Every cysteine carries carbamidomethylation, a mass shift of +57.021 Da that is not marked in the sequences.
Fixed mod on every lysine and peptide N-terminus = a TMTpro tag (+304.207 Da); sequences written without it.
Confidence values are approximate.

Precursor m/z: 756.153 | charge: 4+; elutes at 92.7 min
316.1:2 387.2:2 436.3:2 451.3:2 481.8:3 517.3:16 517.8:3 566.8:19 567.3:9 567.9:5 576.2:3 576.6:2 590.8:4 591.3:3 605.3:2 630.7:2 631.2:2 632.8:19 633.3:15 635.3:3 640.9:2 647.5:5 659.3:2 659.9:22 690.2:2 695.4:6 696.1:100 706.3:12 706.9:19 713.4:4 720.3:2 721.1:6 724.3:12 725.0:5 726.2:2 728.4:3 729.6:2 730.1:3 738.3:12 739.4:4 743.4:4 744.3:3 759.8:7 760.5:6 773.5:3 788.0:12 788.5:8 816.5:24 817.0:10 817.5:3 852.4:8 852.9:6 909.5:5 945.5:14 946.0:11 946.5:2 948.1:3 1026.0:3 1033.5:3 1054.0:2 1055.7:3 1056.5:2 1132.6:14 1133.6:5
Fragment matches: [(451.3, "y1 +K"), (696.1, "y10++"), (788.0, "y12++ +AL"), (852.4, "y13++ +E"), (945.5, "y14++ +W"), (1033.5, "b7"), (517.3, "b7++"), (1132.6, "b8 +V"), (566.8, "b8++"), (659.9, "b9++ +W"), (759.8, "b11++ +EA"), (816.5, "b12++ +L"), (1133.6, "b8 M+1")]
Matches:
1) APVTCEAVWEALPLGSDVYHAK, confident
Matched intensity: 48% | Species: Streptomyces formicae | Neutral mass: 3020.583 Da | Order not shown by the fragments: A1-A7, P13-A21

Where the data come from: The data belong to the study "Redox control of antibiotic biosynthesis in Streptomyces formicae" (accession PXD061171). Origin (species): Streptomyces formicae. Recorded for this sample: material: whole-cell biomass; medium: SFM agar; time: 5 days growth. The proteins underwent trypsin digestion. Acquisition: CID on Orbitrap Eclipse. Fragment tolerance: 0.5 m/z.